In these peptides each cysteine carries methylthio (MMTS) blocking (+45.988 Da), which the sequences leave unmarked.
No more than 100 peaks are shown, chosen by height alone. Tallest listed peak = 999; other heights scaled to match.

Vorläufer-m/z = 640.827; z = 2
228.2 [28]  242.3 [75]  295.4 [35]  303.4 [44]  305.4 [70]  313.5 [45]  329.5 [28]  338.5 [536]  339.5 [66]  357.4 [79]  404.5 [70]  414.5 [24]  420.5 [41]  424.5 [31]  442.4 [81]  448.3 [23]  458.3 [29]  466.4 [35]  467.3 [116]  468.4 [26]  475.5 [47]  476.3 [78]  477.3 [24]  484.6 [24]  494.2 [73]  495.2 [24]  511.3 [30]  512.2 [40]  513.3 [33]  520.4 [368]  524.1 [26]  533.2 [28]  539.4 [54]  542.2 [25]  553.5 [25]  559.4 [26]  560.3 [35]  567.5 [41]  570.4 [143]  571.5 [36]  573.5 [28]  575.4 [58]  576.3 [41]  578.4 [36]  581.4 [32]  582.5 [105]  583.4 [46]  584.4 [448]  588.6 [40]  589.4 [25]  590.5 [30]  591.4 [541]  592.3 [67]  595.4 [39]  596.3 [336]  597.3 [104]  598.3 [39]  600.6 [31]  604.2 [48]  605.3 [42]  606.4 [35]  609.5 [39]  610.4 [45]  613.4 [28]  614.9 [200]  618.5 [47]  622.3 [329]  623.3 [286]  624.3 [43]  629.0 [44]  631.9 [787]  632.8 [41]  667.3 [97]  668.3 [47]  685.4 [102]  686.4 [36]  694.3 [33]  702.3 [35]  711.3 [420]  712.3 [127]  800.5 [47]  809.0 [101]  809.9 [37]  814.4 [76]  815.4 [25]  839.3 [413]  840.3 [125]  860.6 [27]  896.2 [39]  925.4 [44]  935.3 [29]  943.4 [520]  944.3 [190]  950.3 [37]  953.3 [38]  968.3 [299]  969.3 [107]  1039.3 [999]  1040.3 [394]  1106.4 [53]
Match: LKAEKDEEYR (confidence 99%)
Mods: none
Monoisotopic mass: 1279.6408 Da
Explained intensity: 58%
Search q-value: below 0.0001
Protein: Eukaryotic translation initiation factor 3 subunit A (BEMITA_LOCUS12533, A0A9P0F6C4)
Position in protein: 838-847
Residues whose order the peaks leave open: Y9-R10
Peak identities: b2 (242.3) | b4 (442.4) | y3 (467.3) | y3+i (468.4) | y8²⁺ (520.4) | b5 (570.4) | b5+i (571.5) | y9²⁺ (584.4) | y4 (596.3) | y4+i (597.3) | precursor-H2O²⁺ (631.9) | b6-H2O (667.3) | b6 (685.4) | b6+i (686.4) | y5-NH3 (694.3) | y5 (711.3) | y5+i (712.3) | b7 (814.4) | b7+i (815.4) | y6 (839.3) | y6+i (840.3) | b8-H2O (925.4) | b8 (943.4) | b8+i (944.3) | y7 (968.3) | y7+i (969.3) | y8 (1039.3) | y8+i (1040.3)

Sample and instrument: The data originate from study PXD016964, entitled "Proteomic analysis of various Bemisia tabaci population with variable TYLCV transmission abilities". Sample from Bemisia tabaci. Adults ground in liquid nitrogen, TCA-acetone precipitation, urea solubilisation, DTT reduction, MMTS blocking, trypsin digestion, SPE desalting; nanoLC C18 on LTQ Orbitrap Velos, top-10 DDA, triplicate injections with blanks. Sample conditions: material: whole adult insects; medium: cotton seedlings. Digestion enzyme: trypsin. Measured on LTQ Orbitrap Velos. Fragment tolerance: 0.5 m/z.